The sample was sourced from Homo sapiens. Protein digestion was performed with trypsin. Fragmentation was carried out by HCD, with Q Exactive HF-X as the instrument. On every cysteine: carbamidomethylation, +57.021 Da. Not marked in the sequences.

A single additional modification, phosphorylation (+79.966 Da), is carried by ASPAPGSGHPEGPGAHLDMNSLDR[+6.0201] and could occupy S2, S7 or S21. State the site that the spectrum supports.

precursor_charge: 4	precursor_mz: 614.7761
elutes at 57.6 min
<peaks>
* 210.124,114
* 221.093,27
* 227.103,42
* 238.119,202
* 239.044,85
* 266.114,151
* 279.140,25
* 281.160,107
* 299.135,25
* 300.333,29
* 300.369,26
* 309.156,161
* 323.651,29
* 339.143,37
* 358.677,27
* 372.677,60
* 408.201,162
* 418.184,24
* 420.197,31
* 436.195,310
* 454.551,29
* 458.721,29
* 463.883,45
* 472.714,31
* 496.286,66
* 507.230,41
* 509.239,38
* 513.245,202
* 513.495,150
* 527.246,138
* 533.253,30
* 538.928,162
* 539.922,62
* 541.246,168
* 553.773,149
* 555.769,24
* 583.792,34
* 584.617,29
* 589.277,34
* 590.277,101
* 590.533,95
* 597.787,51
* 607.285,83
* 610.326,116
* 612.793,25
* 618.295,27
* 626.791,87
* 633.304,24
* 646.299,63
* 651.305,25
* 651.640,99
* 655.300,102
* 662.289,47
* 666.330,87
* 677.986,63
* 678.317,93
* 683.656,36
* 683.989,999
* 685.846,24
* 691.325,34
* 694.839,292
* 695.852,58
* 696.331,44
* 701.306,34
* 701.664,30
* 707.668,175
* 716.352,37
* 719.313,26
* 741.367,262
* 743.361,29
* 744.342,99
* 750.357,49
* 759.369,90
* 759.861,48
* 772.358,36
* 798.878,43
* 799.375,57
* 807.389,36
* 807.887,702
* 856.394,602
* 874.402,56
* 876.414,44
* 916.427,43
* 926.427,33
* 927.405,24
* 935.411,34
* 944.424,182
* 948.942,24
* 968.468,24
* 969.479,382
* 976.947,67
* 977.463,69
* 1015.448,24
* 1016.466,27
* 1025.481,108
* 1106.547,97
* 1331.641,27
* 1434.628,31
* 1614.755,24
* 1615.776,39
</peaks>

It sits on S2: AS[+79.9663]PAPGSGHPEGPGAHLDMNSLDR[+6.0201]. Agreement with y20 3+ at 683.989, y21 3+ at 707.668 and y20 2+ at 1025.481 is found for S2 but not for S7. The ion evidence from y20 3+ at 683.989, y15 2+ at 807.887 and y7 at 856.394 matches a modified S2 and not a modification on S21.

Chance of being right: 0.99
Fragment annotation:
m/z 683.99: y20 3+
m/z 807.89: y15 2+
m/z 856.39: y7
m/z 969.48: y8
m/z 436.20: PGSGH internal
m/z 694.84: y13 2+
m/z 741.37: y6
m/z 238.12: b3-H3PO4
m/z 707.67: y21 3+
m/z 538.93: y15 3+
m/z 309.16: b4-H3PO4
m/z 553.77: y9 2+
m/z 610.33: y5
m/z 1025.48: y20 2+
m/z 590.28: prec-H3PO4 4+
m/z 651.64: y19 3+
m/z 744.34: b9-H3PO4
m/z 1106.55: y9
m/z 590.53: prec-H3PO4 4+ isotope
m/z 759.37: y14 2+
m/z 666.33: y12 2+
m/z 626.79: b15-H3PO4 2+
m/z 239.04: b2
m/z 607.29: b8-H3PO4
m/z 976.95: y19 2+
m/z 496.29: y4
m/z 372.68: b9-H3PO4 2+
m/z 799.38: y15-NH3 2+
m/z 750.36: y14-H2O 2+
m/z 876.41: y16 2+
m/z 798.88: y15-H2O 2+
m/z 227.10: PE internal
m/z 509.24: PEGPGA internal
m/z 339.14: GSGH internal
m/z 584.62: y16 3+
m/z 1331.64: y12
m/z 1016.47: y20-H2O 2+
m/z 299.14: PGSG internal
m/z 279.14: y2-NH3
m/z 1614.76: y15